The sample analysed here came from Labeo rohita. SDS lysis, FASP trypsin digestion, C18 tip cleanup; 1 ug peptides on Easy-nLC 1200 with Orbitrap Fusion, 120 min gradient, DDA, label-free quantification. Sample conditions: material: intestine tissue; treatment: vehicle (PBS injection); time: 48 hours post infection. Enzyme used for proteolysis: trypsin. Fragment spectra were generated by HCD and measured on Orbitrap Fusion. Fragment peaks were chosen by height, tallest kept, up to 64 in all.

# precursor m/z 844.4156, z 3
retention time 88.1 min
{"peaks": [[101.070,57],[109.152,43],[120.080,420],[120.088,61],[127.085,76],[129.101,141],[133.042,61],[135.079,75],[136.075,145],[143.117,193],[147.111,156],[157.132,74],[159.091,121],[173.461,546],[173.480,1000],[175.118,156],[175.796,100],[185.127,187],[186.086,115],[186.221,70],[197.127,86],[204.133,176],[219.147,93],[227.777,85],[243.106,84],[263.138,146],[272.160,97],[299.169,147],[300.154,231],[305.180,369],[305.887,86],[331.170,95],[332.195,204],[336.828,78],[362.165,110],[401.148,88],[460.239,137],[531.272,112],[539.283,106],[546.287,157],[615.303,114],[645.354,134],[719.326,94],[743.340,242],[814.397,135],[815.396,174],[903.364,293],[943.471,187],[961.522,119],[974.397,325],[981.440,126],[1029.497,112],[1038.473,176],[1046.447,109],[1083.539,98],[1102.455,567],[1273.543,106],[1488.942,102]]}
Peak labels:
m/z 101.070: Imm-Q
m/z 120.080: Imm-F
m/z 129.101: y1-H2O
m/z 133.042: Imm-C(cam)
m/z 136.075: Imm-Y
m/z 147.111: y1
m/z 157.132: a2
m/z 185.127: b2
m/z 204.133: y2
m/z 243.106: int(GQG)
m/z 272.160: int(VAT)
m/z 299.169: int(LGQ)
m/z 305.180: y3
m/z 332.195: b3
m/z 539.283: y5
m/z 546.287: b5
m/z 645.354: b6
m/z 743.340: y7
m/z 903.364: y8
m/z 943.471: b10-H2O
m/z 974.397: y9
m/z 981.440: y10-CH4SO
m/z 1102.455: y11
Peptide matches:
1. LAFVDVATGSLGQGLGAAC[Carbamidomethyl]GM[Oxidation]AYTGK (fairly confident, 90%)
PTMs: carbamidomethylation on C19 and oxidation on M21
Chemical formula: C109H175N29O36S2
Theoretical neutral mass: 2530.2196 Da
Matched intensity: 46%
Cleavages seen: 12 of 25
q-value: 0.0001
Residues the ladder does not order: L1-A2, V4-D5, A7-L15, G16-A17, G20-M21, A22-Y23